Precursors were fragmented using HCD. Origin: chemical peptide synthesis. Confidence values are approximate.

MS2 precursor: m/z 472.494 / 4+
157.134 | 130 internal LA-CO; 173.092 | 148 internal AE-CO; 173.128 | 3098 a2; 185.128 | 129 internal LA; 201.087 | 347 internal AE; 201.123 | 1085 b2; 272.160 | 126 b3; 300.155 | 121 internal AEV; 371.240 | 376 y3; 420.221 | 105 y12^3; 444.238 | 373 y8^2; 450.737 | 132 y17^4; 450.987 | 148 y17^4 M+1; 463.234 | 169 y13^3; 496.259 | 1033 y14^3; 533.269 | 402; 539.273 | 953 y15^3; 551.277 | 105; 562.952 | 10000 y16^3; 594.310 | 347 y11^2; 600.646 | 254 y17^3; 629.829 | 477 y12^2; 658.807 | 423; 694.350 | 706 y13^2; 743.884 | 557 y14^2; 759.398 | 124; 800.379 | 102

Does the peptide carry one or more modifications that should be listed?
No, nothing to report.

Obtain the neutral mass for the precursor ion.
1885.947 Da, the result of (m/z minus 1.00728) times 4.

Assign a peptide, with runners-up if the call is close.
SLAEVEAGKDASSRDPVR - confident